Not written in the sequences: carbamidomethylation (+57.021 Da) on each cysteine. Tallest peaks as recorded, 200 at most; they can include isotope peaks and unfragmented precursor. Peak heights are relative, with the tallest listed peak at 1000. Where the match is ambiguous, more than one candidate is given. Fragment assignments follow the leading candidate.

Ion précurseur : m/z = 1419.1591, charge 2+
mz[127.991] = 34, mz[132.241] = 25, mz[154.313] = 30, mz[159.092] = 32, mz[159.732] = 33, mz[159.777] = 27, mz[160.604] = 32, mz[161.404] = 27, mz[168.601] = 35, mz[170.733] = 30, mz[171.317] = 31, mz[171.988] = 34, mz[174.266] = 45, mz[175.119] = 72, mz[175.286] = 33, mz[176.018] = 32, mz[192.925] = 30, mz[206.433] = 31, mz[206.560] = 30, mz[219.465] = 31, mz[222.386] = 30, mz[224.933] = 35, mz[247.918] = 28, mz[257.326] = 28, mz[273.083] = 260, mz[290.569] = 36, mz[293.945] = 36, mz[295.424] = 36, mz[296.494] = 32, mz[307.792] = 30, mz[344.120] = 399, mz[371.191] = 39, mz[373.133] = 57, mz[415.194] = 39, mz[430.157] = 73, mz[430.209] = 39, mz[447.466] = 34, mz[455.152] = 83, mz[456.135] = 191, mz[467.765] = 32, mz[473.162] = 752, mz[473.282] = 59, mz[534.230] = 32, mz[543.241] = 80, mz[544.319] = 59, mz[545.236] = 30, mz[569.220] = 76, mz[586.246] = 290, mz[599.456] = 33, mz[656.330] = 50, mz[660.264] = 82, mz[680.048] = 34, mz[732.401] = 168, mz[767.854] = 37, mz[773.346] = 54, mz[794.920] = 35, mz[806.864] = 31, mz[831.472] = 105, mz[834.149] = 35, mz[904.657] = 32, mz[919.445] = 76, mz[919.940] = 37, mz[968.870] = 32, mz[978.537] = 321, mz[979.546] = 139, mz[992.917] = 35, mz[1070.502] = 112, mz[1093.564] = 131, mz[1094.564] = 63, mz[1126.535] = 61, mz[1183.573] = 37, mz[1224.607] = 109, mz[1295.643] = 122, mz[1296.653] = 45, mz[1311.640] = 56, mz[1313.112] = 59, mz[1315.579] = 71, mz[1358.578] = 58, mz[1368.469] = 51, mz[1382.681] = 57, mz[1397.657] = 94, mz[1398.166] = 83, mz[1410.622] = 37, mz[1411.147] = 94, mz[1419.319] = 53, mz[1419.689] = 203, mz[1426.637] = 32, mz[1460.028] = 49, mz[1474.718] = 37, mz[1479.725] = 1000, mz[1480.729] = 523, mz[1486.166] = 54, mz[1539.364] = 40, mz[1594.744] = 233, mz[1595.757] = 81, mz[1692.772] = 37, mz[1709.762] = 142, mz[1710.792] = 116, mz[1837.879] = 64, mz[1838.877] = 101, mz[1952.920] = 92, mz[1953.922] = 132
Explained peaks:
mz,ion
175.12,y(1) +R
473.28,y(4) +ANL
544.32,y(5) +A
732.40,y(7) +TS
831.47,y(8) +V
978.54,y(9) +F
1093.56,y(10) +D
1224.61,y(11) +M
1295.64,y(12) +A
1382.68,y(13) +S
1479.73,y(14) +P
1594.74,y(15) +D
1709.76,y(16) +D
1837.88,y(17) +K
919.45,y(17)++
1952.92,y(18) +D
1126.54,y(20)++ +IW
1311.64,y(24)++
273.08,b(3) +(carb)-GDG
344.12,b(4) +A
473.16,b(5) +E
586.25,b(6) +L
1358.58,b(12)
1692.77,y(16)-NH3
455.15,b(5)-H2O
371.19,int(GAEL)
373.13,int(DGAE)
415.19,int(IWD)
430.21,int(WDK)
545.24,int(WDKD)
159.09,W immonium
919.94,y(17)++ iso1
979.55,y(9) iso1
1094.56,y(10) iso1
1296.65,y(12) iso1
1480.73,y(14) iso1
1595.76,y(15) iso1
1838.88,y(17) iso1
1953.92,y(18) iso1
Proposed peptide: (carb)-GDGAELIWDKDDPSAMDFVTSAANLR 99%
Modifications: carbamylation on the N-terminus
Elemental formula: C121H185N33O44S
Calculated mass: 2836.2974 Da
Precursor mass error: +2.2 ppm
Cleavages seen: 20 of 25
Taxon: Homo sapiens
Measured neutral mass: 2836.304 Da
Stretches of unproven order: G1-D2, I7-W8, T20-S21, A23-L25

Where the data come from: Species sampled: Homo sapiens. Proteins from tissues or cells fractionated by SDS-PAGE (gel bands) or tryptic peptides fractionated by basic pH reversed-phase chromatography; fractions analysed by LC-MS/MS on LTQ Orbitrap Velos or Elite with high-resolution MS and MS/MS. Conditions of this sample: clinical group: histologically normal; time: adult; material: CD4+ T cells; extract: basic reversed-phase peptide fractionation; method: basic reversed-phase fractionation, LTQ Orbitrap Elite; fraction: 11. Protein cleavage by trypsin. Fragmentation: HCD.